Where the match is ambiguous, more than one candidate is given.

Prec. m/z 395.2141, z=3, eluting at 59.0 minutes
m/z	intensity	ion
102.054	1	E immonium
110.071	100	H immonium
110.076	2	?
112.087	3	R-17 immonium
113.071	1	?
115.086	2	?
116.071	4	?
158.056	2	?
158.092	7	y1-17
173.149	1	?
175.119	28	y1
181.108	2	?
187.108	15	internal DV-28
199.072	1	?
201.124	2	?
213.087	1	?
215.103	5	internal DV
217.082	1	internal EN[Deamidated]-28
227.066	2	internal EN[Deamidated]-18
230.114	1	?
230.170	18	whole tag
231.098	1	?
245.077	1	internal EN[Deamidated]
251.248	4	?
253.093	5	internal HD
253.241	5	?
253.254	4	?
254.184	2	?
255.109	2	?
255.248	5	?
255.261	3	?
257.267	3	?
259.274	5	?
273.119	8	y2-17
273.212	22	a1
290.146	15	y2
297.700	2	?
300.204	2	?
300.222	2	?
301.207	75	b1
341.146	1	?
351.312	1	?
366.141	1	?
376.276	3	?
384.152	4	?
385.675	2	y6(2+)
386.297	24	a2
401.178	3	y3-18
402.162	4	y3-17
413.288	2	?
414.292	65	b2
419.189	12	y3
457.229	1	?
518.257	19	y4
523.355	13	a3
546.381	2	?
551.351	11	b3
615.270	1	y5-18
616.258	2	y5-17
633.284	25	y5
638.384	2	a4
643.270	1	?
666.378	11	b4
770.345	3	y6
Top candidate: [TMT6plex]-ALHDVEN[Deamidated]R - confident
Modified residues: a TMT 6/10/11-plex tag on the N-terminus and deamidation on N7; Molecular formula: C47[13C]4H83N14[15N]O17; Precursor mass error: +0.7 ppm; Share of listed intensity explained: 87%; Bonds covered: 7 of 7; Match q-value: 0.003; Order not shown by the fragments: none

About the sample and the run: Organism of origin: Mytilus galloprovincialis. Sample details: material: oocytes; multiplexed conditions: seawater control, DMSO 1.5 M, ethylene glycol 1.5 M, each cryoprotectant with flash freezing or monitored slow freezing; fraction: 1. Protease used: trypsin. MS instrument: LTQ Orbitrap Elite.